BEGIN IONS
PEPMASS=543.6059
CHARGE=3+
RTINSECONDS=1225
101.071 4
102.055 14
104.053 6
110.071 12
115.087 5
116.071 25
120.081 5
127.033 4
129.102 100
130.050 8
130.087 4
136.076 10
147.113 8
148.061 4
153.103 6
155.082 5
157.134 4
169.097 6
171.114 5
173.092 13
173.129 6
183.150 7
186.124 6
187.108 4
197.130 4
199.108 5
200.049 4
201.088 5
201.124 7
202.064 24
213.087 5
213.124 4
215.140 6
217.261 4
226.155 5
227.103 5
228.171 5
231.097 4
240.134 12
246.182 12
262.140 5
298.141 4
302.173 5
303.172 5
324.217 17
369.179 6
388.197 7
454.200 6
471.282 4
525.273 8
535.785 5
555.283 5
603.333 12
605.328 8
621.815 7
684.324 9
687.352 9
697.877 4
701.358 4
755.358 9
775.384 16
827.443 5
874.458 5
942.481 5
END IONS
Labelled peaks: 603.333 is y_4, 302.173 is y_4^2, 775.384 is y_6, 388.197 is y_6^2, 874.458 is y_7, 621.815 is y_11^2, 555.283 is b_5, 684.324 is b_6, 755.358 is b_7, 240.134 is b_2-H2O, 369.179 is b_3-H2O, 102.055 is imm. E
Best candidate: KEEPAEAVGDWRKN
Probability correct: 0.90
Close rivals: nothing close
Modified residues: none | Error: +0.3 ppm | Cleavages seen: 6 of 13 | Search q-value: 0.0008 | Protein match: Troponin I (B9VJM2) | Residues: 144-157 | Order not fixed by the main ion series: K1-E3, P4-A5, G9-D10, W11-N14

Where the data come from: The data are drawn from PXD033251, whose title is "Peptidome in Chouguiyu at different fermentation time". The specimen is from Siniperca chuatsi. Recorded for this sample: material: fermented fish (Chouguiyu); treatment: spontaneous fermentation; time: 8 days fermentation; extract: peptide extract (0.01 M HCl, ethanol deproteinised). The experiment did not involve protease digestion of the sample. These are HCD spectra acquired on Q Exactive HF.